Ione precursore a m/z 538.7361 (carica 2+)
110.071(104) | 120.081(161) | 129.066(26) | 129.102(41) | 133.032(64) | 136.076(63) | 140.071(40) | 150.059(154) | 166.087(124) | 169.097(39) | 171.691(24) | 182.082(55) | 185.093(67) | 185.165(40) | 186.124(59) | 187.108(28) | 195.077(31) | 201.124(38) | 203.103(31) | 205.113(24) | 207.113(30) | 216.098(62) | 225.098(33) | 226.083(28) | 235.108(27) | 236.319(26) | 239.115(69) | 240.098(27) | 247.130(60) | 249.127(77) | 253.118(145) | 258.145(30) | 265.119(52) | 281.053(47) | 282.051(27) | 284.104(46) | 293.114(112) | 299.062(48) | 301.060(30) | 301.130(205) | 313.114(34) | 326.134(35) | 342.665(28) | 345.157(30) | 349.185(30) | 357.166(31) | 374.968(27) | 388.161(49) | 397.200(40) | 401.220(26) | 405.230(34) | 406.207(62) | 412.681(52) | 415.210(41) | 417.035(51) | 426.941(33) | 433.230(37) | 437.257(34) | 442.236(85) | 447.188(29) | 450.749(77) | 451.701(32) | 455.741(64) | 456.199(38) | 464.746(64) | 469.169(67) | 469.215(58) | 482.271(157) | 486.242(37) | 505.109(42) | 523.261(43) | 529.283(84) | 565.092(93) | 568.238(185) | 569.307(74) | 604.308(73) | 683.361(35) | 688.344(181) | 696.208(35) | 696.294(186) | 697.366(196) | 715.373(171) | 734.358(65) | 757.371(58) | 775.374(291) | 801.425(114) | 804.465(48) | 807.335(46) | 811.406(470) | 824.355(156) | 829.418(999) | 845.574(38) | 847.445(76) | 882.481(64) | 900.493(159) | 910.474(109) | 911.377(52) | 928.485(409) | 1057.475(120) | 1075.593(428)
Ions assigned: {"y1 +F": 166.09, "y2 +S": 253.12, "b2 +TH": 239.12, "b4 +DD": 469.17, "b5 +V": 568.24, "b6 +Q": 696.29, "b7 +Q": 824.36, "b7^2": 412.68, "b8^2 +S": 456.20, "y2-H2O": 235.11, "b4-H2O^2": 226.08, "b7-NH3": 807.34, "b8-H2O^2": 447.19, "imm(H)": 110.07, "imm(F)": 120.08}
Possible sequences:
- THDDVQQSF: confident
PTMs: none; Formula: C45H65N13O18; Precursor mass error: +0.6 ppm; Taxon: Homo sapiens; Measured neutral mass: 1075.458 Da; Order not shown by the fragments: T1-H2
Probable co-eluting peptide: YHSPADRVM (2+, m/z 538.25): y1 150.06, y2 249.13, b2 301.13, b3 388.16, y3 405.23, y6 688.34, y7 775.37

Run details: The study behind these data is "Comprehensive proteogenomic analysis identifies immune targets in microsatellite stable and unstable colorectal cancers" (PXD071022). The biological source of the sample is Homo sapiens. Sample conditions: material: primary tumor tissue (colon); clinical group: colorectal adenocarcinoma; extract: HLA class I peptides (W6/32 immunoprecipitation). Undigested sample; no protease applied. The data come from Orbitrap Ascend.